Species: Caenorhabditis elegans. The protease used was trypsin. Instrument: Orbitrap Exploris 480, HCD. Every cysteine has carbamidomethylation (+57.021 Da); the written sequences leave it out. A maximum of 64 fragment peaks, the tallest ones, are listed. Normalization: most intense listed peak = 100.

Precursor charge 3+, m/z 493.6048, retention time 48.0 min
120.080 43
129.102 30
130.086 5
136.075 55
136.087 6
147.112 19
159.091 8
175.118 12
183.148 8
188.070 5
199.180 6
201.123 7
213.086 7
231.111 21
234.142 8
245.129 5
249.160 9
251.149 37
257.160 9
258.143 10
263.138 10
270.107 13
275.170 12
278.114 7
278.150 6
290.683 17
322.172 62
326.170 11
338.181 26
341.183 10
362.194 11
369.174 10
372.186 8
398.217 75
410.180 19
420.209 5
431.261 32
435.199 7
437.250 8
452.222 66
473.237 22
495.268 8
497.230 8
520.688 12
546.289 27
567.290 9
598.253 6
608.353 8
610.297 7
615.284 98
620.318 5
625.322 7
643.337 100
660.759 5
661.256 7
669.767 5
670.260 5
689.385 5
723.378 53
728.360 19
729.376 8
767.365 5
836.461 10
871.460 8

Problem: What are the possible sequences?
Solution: LHFPIDLPDGVQK
Confidence in the match: 0.99

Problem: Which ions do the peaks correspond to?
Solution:
mz,ion
147.112,y(1)
275.170,y(2)
431.261,y(4)
546.289,y(5)
643.337,y(6)
322.172,y(6)^2
251.149,b(2)
398.217,b(3)
495.268,b(4)
608.353,b(5)
723.378,b(6)
362.194,b(6)^2
836.461,b(7)
129.102,y(1)-H2O
130.086,y(1)-NH3
257.160,y(2)-H2O
258.143,y(2)-NH3
625.322,y(6)-H2O
213.086,int PD
245.129,int FP
270.107,int PDG
326.170,int PID
369.174,int PDGV
473.237,int FPID
497.230,int PDGVQ
120.080,imm. F

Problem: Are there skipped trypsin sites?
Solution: Zero missed sites.

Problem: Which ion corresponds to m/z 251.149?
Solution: The ion at m/z 251.149 is b(2), corresponding to the first 2 residues (LH), charge 1+.

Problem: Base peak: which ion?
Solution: The peak at m/z 643.337 is the ion y(6), which here means the last 6 residues (PDGVQK), charge 1+.